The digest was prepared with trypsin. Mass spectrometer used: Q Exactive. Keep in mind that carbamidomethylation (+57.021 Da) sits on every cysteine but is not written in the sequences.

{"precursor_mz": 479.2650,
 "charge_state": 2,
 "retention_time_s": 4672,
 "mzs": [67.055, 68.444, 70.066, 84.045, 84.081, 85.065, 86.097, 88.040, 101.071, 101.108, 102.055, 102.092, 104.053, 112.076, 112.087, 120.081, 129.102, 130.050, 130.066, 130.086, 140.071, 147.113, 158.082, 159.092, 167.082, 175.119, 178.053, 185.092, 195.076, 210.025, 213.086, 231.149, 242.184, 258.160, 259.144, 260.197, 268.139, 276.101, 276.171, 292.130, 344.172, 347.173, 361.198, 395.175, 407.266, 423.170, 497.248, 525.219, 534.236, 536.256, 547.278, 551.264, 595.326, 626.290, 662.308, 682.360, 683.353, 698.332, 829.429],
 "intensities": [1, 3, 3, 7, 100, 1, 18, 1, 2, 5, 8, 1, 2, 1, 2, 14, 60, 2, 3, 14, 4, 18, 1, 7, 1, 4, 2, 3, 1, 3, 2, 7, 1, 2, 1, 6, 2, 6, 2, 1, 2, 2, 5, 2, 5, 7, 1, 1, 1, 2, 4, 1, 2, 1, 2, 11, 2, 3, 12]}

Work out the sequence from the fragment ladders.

The 2+ precursor ion, m/z 479.2650, has neutral mass 956.515 Da.

y ladder from the C-terminus, baseline water + proton = 19.018:
y1 147.113: +128.095 = K
y2 260.197: +113.084 = L/I
y3 407.266: +147.069 = F
y5 595.326: +188.060 = a gap that fits G + M, or S + T (order open)
y6 682.360: +87.034 = S
y7 829.429: +147.069 = F
Remainder from the last y ion to MH+: 128.09 = K

b series read N-terminus first; origin at a proton (1.007):
b2 276.171: +275.164 = a gap that fits F + K (order open)
b ion 551.264: +275.093 = a gap that fits M(+15.99) + Q (order open)
b ion 698.332: +147.068 = F
End of the b ladder to MH+ - H2O: 241.18 = a gap that fits K + L/I (order open)

Partial sequence: KFS[gap 188.060]FLK. Any L could be I.

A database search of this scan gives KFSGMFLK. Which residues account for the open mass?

- GM: calculated 188.062, observed 188.060
Total: 956.515 Da calculated, 956.515 Da from the precursor.

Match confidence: 0.99
Peak identities:
- y1, 147.113
- y2, 260.197
- y3, 407.266
- y5, 595.326
- y6, 682.360
- y7, 829.429
- b2, 276.171
- b5, 551.264
- b6, 698.332
- y1-H2O, 129.102
- y1-NH3, 130.086
- b2-H2O, 258.160
- b2-NH3, 259.144
- b5-NH3, 534.236
- a1, 101.108
- internal-SGM, 276.101
- internal-FSG, 292.130
- internal-FSGM, 423.170
- Imm-K-NH3, 84.081
- Imm-L/I, 86.097
- Imm-M, 104.053
- Imm-F, 120.081